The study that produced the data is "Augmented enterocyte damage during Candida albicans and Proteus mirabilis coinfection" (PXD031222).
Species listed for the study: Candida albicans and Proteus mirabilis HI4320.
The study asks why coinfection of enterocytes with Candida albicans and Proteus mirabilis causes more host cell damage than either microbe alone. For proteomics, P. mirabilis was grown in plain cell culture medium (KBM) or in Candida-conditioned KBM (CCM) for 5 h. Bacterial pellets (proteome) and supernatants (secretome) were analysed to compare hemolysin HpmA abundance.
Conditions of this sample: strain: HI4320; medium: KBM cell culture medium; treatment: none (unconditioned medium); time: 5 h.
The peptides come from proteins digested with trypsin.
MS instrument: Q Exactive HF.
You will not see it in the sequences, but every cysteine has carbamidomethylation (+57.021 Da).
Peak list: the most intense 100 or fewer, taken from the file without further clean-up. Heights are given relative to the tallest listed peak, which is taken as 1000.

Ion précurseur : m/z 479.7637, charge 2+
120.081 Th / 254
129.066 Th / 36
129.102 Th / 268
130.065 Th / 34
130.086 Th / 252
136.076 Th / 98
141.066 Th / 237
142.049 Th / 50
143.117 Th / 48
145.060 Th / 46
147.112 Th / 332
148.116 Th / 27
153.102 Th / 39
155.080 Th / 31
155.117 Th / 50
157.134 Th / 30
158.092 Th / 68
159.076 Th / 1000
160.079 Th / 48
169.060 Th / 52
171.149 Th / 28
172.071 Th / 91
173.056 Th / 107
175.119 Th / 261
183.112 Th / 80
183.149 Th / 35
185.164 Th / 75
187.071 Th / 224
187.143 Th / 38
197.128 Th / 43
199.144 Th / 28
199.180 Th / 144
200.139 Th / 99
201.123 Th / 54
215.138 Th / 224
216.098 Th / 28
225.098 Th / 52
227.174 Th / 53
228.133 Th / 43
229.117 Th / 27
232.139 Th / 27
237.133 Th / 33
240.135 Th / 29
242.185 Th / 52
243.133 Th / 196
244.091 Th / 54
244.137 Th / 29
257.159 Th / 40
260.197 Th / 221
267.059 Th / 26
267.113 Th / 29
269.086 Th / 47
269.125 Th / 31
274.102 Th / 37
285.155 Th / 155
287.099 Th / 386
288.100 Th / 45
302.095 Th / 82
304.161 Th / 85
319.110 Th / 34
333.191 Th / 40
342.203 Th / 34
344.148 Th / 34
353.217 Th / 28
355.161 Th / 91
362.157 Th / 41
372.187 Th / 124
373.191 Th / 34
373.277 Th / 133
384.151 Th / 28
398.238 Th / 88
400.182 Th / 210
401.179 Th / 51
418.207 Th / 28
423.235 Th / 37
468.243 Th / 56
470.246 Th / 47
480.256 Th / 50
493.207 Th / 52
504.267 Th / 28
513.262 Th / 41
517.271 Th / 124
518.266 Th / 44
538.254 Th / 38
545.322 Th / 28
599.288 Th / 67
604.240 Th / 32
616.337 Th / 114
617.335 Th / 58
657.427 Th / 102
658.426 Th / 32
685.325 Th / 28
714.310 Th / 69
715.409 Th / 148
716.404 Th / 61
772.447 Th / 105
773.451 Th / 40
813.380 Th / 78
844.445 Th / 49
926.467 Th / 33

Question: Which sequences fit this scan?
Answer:
* DADGNIILK: 99%

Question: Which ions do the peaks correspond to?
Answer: 147.11 y1, 260.20 y2, 373.28 y3, 657.43 y6, 772.45 y7, 187.07 b2, 302.10 b3, 129.10 y1-H2O, 130.09 y1-NH3, 242.19 y2-H2O, 169.06 b2-H2O, 159.08 a2, 274.10 a3, 244.09 internal-ADG, 285.16 internal-GNI, 287.10 internal-DGN, 398.24 internal-GNII, 400.18 internal-DGNI, 148.12 y1 13C, 160.08 a2 13C, 288.10 internal-DGN 13C, 658.43 y6 13C, 773.45 y7 13C
Probably mixed in: LEVVVNER (2+), giving 175.12 y1, 243.13 b2, 304.16 y2, 342.20 b3, 517.27 y4, 616.34 y5, 715.41 y6, 844.45 y7